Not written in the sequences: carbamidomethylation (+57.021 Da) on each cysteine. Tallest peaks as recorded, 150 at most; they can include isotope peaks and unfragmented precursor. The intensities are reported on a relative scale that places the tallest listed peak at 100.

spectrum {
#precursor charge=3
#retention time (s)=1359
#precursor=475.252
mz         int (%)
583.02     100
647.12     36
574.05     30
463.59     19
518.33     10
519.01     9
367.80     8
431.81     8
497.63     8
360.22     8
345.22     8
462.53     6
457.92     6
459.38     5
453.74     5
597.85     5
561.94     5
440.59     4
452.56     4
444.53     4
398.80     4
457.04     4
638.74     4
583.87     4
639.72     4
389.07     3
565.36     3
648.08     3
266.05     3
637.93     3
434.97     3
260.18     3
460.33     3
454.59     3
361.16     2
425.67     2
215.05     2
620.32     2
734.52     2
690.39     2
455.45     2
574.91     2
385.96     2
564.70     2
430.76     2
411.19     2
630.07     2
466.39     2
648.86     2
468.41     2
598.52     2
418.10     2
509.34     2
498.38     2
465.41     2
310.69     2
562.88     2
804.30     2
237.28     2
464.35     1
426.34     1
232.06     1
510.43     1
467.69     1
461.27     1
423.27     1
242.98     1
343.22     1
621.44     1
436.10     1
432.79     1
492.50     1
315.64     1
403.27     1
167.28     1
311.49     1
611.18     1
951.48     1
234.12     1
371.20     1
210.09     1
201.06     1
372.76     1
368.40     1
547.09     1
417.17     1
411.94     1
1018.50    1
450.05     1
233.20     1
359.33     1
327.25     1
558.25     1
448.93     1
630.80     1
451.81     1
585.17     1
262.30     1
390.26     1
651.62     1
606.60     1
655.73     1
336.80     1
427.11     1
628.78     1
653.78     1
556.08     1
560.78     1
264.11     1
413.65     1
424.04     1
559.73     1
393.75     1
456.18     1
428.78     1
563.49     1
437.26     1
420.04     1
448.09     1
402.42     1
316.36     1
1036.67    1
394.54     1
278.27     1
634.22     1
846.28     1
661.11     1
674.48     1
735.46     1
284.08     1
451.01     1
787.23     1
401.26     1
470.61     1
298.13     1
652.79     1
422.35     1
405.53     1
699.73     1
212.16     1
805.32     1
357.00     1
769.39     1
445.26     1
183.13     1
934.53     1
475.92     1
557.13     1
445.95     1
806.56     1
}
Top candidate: MKETAENFLGRK (firm)
Mods: none
Molecular formula: C61H102N18O19S
Intensity explained: 46%
Taxon: Trypanosoma brucei
Precursor neutral mass: 1422.734 Da
Residues whose order the peaks leave open: T4-E6, F8-L9, G10-K12
Peak identities: 583.02: y(10)++, 647.12: y(11)++, 574.05: y(10)-H2O++, 518.33: y(9)++, 367.80: y(6)++, 431.81: y(11)+++, 360.22: y(3), 260.18: b(2), 620.32: y(5), 734.52: y(6), 690.39: b(6), 735.46: y(6) isotope

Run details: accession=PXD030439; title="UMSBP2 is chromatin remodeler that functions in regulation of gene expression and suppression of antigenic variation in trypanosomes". Species sampled: Trypanosoma brucei. Peptides were produced with trypsin as the protease. How were the spectra acquired? On LTQ Orbitrap, using CID. The fragment scans are low resolution (about ±0.5 m/z).